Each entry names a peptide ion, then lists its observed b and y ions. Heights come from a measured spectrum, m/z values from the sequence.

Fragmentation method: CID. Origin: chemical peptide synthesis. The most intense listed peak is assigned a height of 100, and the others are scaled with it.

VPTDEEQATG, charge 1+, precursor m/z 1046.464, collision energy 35
413.20/3.7 <b4>
542.25/8.5 <b5>
671.29/24.4 <b6>
799.35/56.1 <b7>
850.34/3.7 <y8>
870.38/100.0 <b8>
947.40/19.5 <y9>
971.43/37.8 <b9>

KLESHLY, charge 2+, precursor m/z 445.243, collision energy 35
182.08/17.0 <y1>
242.19/3.0 <b2>
295.17/34.0 <y2>
298.16/26.0 <b5^2>
354.71/86.0 <b6^2>
371.23/6.0 <b3>
432.22/3.0 <y3>
458.26/1.0 <b4>
519.26/11.0 <y4>
595.32/100.0 <b5>
648.30/20.0 <y5>
708.40/24.0 <b6>
761.38/42.0 <y6>

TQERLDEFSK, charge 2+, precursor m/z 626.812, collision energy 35
230.11/4.0 <b2>
234.14/18.0 <y2>
314.67/1.0 <b5^2>
359.16/5.0 <b3>
369.69/2.0 <y6^2>
372.19/1.0 <b6^2>
381.21/36.0 <y3>
436.71/3.0 <b7^2>
447.74/15.0 <y7^2>
510.26/58.0 <y4>
512.26/7.0 <y8^2>
515.26/10.0 <b4>
553.76/7.0 <b9^2>
576.29/3.0 <y9^2>
738.37/5.0 <y6>
743.37/100.0 <b6>
872.41/64.0 <b7>
894.47/8.0 <y7>
1019.48/56.0 <b8>
1023.51/10.0 <y8>
1106.51/35.0 <b9>